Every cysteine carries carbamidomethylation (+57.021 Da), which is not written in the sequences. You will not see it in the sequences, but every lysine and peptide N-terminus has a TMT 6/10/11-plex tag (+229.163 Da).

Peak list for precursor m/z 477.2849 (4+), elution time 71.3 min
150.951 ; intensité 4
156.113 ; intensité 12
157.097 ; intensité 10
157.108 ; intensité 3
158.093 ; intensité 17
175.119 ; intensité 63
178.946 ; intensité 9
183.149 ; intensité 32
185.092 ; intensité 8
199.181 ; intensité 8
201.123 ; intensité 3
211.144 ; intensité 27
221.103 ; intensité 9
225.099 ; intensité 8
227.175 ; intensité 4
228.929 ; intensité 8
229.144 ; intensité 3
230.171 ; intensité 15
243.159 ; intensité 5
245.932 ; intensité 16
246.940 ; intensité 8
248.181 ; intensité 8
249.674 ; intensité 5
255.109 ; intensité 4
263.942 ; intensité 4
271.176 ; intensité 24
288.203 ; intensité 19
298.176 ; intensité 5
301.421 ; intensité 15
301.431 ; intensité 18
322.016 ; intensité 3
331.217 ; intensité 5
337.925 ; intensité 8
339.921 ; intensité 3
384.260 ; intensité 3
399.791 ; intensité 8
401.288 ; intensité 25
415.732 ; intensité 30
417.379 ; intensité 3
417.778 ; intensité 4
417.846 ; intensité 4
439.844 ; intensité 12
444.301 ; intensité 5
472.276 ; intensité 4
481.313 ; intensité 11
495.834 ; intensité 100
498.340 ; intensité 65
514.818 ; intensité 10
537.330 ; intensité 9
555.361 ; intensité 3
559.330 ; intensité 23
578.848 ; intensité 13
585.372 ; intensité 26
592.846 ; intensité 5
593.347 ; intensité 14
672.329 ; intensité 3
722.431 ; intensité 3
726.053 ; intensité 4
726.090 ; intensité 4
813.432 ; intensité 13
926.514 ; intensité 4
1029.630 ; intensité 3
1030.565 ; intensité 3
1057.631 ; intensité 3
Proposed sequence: TLDRDLLQHSPLLR [99%]
Modified residues: only the fixed ones
Molecular formula: C81[13C]4H145N24[15N]O24
Precursor mass error: +5.6 ppm
Explained intensity: 58%
Backbone bonds with an ion: 11 of 13
Protein: Leucine-rich repeat and transmembrane domain-containing protein 2 (Lrtm2, Q8BGX3)
Location: 130-143
Observed mass: 1905.110 Da
Labelled peaks: 175.119 [y(1)] | 288.203 [y(2)] | 401.288 [y(3)] | 498.340 [y(4)] | 249.674 [y(4) 2+] | 585.372 [y(5)] | 722.431 [y(6)] | 331.217 [b(1)] | 444.301 [b(2)] | 559.330 [b(3)] | 415.732 [b(5) 2+] | 472.276 [b(6) 2+] | 592.846 [b(8) 2+] | 157.108 [y(1)-H2O] | 158.093 [y(1)-NH3] | 271.176 [y(2)-NH3] | 384.260 [y(3)-NH3] | 481.313 [y(4)-NH3] | 813.432 [b(5)-NH3] | 926.514 [b(6)-NH3] | 157.097 [int(SP-CO)] | 183.149 [int(PL-CO)] | 185.092 [int(SP)] | 199.181 [int(LL-CO)] | 211.144 [int(PL)] | 225.099 [int(HS)] | 227.175 [int(LL)] | 298.176 [int(SPL)] | 230.171 [intact tag]

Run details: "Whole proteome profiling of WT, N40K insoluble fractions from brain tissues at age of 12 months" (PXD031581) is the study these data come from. Material from Mus musculus was analysed. The sample: run type: fraction series; material: hippocampus; time: 12 months of age; extract: RIPA-insoluble fraction (8 M urea, 2% SDS); tmt mix: wild type and N40K transgenic; fraction: 15. The enzyme used for digestion was trypsin. Precursors were fragmented using HCD; instrument: Q Exactive HF.